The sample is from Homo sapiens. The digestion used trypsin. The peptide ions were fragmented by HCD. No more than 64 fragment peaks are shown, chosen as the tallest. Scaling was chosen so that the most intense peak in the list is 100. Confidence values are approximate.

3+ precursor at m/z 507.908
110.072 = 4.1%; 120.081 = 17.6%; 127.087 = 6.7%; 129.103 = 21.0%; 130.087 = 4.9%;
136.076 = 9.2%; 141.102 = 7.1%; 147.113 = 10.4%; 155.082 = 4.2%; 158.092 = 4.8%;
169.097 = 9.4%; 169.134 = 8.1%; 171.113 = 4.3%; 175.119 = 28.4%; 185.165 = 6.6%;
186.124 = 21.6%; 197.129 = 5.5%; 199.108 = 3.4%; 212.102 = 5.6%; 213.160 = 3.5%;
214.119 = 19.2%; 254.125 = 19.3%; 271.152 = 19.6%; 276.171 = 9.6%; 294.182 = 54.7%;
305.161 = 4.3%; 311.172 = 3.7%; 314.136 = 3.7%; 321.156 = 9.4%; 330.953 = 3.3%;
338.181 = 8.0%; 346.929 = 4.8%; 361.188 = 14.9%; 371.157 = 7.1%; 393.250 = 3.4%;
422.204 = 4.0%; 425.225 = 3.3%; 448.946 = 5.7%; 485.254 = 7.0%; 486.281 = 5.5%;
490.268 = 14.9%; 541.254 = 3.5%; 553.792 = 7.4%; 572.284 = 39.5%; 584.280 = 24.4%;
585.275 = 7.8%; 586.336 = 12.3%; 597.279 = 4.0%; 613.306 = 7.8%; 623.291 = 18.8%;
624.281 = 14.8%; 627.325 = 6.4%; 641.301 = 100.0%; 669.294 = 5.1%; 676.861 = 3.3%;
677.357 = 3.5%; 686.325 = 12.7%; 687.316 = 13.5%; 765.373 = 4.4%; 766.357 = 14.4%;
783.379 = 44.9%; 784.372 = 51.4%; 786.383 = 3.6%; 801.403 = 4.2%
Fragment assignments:
120.081 → F immonium
127.087 → int(GP-CO)
136.076 → Y immonium
155.082 → int(GP)
158.092 → y1-NH3
171.113 → int(PT-CO)
175.119 → y1
199.108 → int(PT)
254.125 → b2-NH3
271.152 → b2
314.136 → int(PTD)
321.156 → b6++
338.181 → y2
371.157 → int(PTDG)
485.254 → y3
572.284 → y4
584.280 → b5
613.306 → a6
623.291 → b6-H2O
624.281 → b6-NH3
641.301 → b6
669.294 → y5-H2O
687.316 → y5
766.357 → y6-H2O
784.372 → y6
Candidate sequences:
1) NRPTDGPPN(deam)SFYR	98%
Molecular formula: C66H96N20O22
Theoretical neutral mass: 1520.7008 Da
Backbone bonds with an ion: 9 of 12
From protein: F-box/WD repeat-containing protein 11 (FBXW11, Q9UKB1)
Taxon: Homo sapiens